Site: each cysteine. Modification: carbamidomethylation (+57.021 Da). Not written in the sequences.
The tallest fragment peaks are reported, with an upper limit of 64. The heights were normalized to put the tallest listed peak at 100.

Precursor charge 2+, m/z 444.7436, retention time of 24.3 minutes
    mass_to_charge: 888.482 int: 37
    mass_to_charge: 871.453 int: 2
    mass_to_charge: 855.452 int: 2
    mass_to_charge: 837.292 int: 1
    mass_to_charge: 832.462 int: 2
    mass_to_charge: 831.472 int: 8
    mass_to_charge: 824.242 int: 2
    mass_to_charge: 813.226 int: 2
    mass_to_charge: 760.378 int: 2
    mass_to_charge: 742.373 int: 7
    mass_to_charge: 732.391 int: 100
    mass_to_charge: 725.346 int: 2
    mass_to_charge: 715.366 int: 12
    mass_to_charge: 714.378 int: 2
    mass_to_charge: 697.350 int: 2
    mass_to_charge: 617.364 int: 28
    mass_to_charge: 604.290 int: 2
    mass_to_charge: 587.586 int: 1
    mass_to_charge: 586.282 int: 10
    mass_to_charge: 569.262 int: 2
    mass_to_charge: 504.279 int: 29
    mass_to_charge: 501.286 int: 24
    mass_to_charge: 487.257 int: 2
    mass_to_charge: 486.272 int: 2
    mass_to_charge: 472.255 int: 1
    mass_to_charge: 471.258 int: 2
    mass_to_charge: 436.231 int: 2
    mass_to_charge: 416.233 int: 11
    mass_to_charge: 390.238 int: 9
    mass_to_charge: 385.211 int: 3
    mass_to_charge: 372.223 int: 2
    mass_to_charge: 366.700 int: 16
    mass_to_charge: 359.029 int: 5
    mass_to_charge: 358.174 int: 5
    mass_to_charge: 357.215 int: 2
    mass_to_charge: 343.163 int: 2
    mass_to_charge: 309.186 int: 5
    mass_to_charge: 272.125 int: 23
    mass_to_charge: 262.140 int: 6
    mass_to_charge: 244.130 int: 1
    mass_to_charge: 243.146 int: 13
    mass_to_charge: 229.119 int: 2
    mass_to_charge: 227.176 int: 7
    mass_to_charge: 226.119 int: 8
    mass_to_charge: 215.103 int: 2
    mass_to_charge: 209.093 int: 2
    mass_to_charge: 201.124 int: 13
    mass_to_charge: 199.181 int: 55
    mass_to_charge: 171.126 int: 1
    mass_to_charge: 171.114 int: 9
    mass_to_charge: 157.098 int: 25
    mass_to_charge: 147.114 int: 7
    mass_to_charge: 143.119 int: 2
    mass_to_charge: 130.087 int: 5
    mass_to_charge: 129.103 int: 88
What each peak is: 147.114 y(1) +K | 262.140 y(2) +D | 390.238 y(3) +K | 504.279 y(4) +N | 617.364 y(5) +I | 309.186 y(5)(2+) | 732.391 y(6) +D | 366.700 y(6)(2+) | 416.233 y(7)(2+) +V | 157.098 b(2) +GV | 272.125 b(3) +D | 385.211 b(4) +I | 742.373 b(7) +NKD | 130.087 y(1)-NH3 | 372.223 y(3)-H2O | 486.272 y(4)-H2O | 487.257 y(4)-NH3 | 714.378 y(6)-H2O | 715.366 y(6)-NH3 | 725.346 b(7)-NH3 | 129.103 a(2) | 244.130 a(3) | 357.215 a(4) | 436.231 precursor-NH3(2+) | 888.482 precursor | 201.124 internal-DI-CO | 215.103 internal-VD | 229.119 internal-DI | 243.146 internal-NK | 343.163 internal-DIN | 358.174 internal-NKD | 471.258 internal-DINK
Match: GVDINKDK, firm
Modified residues: none | Calculated monoisotopic mass: 887.4712 Da | Protein: Alcohol dehydrogenase class-3 (ADH5, P11766) | Protein's organism: Homo sapiens | Measured neutral mass: 887.473 Da | Stretches of unproven order: none

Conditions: This sample is of Homo sapiens origin. Spectra were acquired by HCD fragmentation.